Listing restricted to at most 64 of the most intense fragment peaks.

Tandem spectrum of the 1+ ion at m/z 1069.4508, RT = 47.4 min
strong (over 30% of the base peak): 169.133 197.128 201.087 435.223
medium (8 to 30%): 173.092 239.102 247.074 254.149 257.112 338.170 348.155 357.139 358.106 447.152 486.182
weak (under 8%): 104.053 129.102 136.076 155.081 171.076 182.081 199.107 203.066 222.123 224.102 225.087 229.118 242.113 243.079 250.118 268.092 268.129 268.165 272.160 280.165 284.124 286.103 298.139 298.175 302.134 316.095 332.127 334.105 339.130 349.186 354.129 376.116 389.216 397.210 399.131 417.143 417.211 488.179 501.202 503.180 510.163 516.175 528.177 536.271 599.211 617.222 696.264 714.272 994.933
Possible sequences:
  AEMDSTPVGY, probability 0.99
PTMs: none | Calculated mass: 1068.4434 Da | Precursor error: +0.1 ppm | Intensity explained: 42% | Bond coverage: 8 of 9 | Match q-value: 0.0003 | Protein match: Zinc finger and BTB domain-containing protein 8A (ZBTB8A, Q96BR9) | Residues: 251-260 | Neutral mass: 1068.444 Da | Stretches of unproven order: A1-E2
Fragment assignments: 104.05 (imm(M)); 136.08 (imm(Y)); 173.09 (a2); 182.08 (y1); 201.09 (b2); 239.10 (y2); 254.15 (internal PVG); 280.17 (internal TPV-H2O); 298.18 (internal TPV); 316.10 (internal MDS-H2O); 332.13 (b3); 334.11 (internal MDS); 338.17 (y3); 358.11 (internal EMD-H2O); 376.12 (internal EMD); 417.21 (y4-H2O); 435.22 (y4); 447.15 (b4); 516.18 (b5-H2O); 536.27 (y5); 617.22 (b6-H2O); 714.27 (b7-H2O)

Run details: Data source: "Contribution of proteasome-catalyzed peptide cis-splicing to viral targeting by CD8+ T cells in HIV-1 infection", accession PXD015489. The biological source of the sample is Homo sapiens. Cells lysed, HLA-I complexes immunoprecipitated with W6/32, peptides acid-eluted, RP-HPLC fractionated (odd/even pools without beta2-microglobulin), label-free LC-MS/MS on Orbitrap Fusion Lumos with de novo sequencing. The sample: strain: C8166; material: T cell line cells; treatment: uninfected; extract: HLA class I-bound peptides (W6/32 immunoprecipitation). The spectra come from peptides that were not subjected to protease digestion. The instrument was Orbitrap Fusion Lumos.